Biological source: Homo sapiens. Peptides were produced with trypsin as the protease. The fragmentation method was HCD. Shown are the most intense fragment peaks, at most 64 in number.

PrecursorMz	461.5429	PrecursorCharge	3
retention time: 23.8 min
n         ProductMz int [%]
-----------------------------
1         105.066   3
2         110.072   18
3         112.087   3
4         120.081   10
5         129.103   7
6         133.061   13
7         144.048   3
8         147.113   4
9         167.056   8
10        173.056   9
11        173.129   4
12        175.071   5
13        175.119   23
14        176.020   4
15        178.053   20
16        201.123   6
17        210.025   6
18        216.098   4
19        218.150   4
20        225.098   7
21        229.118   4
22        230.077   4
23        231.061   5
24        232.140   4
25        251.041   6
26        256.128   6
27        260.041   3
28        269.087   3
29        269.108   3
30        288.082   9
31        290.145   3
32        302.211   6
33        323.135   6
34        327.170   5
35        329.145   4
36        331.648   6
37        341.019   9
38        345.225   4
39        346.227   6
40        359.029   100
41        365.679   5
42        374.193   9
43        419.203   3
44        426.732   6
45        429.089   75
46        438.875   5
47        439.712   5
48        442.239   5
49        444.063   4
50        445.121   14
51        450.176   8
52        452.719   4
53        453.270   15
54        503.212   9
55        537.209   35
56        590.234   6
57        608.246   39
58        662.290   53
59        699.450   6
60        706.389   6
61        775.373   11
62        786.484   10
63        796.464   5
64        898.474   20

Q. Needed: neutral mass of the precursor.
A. From (m/z − 1.00728) × 3 we get 1381.607 Da.

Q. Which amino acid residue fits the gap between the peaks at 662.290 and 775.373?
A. Taking the difference yields 113.083, in agreement with leucine or isoleucine (L/I), residue mass 113.084.

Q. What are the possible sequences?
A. FRDQDLASC(+57.02)DR
Est. probability: 99%

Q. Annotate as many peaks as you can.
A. y1 175.12, y2 290.15, y3 450.18, y4 537.21, y4++ 269.11, y5 608.25, b3 419.20, b5 662.29, b5++ 331.65, b6 775.37, y5-H2O 590.23, b5-NH3++ 323.14, imm(R-NH3) 112.09, imm(F) 120.08